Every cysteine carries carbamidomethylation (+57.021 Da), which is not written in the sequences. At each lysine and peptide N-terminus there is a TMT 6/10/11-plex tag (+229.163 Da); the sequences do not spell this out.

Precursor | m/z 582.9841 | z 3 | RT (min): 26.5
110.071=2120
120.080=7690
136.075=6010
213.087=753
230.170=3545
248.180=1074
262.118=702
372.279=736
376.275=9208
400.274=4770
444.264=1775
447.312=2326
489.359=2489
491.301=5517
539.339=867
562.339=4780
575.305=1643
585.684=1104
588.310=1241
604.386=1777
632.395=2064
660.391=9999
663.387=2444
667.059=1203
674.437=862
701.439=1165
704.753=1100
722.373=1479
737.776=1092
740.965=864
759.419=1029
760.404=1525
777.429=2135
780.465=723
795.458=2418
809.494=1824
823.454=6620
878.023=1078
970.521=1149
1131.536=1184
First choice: GLPYYFNTADK
Assignment confidence: confident, 99%
Modifications: only the fixed ones; Precursor mass error: -5.1 ppm; Bonds covered: 8 of 10; Protein match: Peptidyl-prolyl cis-trans isomerase (CTHT_0021760, G0S3M2); Species: Chaetomium thermophilum; Neutral mass: 1745.930 Da
Peaks accounted for: {"120.080": "F immonium", "136.075": "Y immonium", "230.170": "tag ion", "262.118": "internal-FN", "372.279": "a(2)", "376.275": "y(1)", "400.274": "b(2)", "491.301": "y(2)", "562.339": "y(3)", "632.395": "a(4)", "660.391": "b(4)", "663.387": "y(4)", "722.373": "y(10)-NH3^2", "759.419": "y(5)-H2O", "760.404": "y(5)-NH3", "777.429": "y(5)", "795.458": "a(5)", "823.454": "b(5)", "970.521": "b(6)"}

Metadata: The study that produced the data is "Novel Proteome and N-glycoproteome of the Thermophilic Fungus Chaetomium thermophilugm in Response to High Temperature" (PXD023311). The sample material stems from Thermochaetoides thermophila. Enzyme: trypsin. The instrument was Q Exactive Plus, and the fragmentation method was HCD.